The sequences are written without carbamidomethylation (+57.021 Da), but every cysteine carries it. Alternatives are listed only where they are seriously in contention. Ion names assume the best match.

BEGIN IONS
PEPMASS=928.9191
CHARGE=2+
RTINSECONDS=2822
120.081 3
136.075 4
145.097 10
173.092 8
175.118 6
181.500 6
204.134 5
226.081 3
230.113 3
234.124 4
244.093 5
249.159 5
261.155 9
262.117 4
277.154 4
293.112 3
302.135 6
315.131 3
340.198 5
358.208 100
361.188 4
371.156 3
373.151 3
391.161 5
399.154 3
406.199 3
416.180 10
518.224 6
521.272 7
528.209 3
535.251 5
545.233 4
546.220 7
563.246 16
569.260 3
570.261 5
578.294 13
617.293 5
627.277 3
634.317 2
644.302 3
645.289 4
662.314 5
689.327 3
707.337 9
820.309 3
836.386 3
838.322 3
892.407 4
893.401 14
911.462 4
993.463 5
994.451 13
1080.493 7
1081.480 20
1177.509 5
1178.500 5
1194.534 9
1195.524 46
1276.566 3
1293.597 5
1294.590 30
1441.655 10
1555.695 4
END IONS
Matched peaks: 204.134 y2, 261.155 y3, 358.208 y4, 521.272 y5, 578.294 y6, 707.337 y7, 836.386 y8, 893.401 y9, 994.451 y10, 1081.480 y11, 1195.524 y12, 1294.590 y13, 1441.655 y14, 1555.695 y15, 173.092 b2, 302.135 b3, 416.180 b4, 563.246 b5, 662.314 b6, 340.198 y4-H2O, 1177.509 y12-H2O, 1178.500 y12-NH3, 399.154 b4-NH3, 545.233 b5-H2O, 546.220 b5-NH3, 644.302 b6-H2O, 645.289 b6-NH3, 145.097 a2, 535.251 a5, 634.317 a6, 226.081 int EN-H2O, 234.124 int NF-CO, 244.093 int EN, 262.117 int NF, 315.131 int AEN, 361.188 int NFV, 373.151 int ENF-H2O, 391.161 int ENF, 120.081 imm F, 136.075 imm Y
Hits:
1. TAENFVNSTGEQ(+0.98)GYPGGK, 0.99
PTMs: deamidation on Q12; Calculated monoisotopic mass: 1855.8224 Da; Precursor error: +0.7 ppm; Backbone bonds with an ion: 15 of 17; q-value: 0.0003; Precursor neutral mass: 1855.824 Da

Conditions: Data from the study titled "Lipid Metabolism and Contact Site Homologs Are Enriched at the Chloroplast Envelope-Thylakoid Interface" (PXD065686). Organism of origin: Lathyrus oleraceus. The sample: material: chloroplast membrane fraction; extract: sucrose gradient membrane fraction, in-gel tryptic digest. Proteolytic enzyme: trypsin. Measured on Orbitrap Eclipse.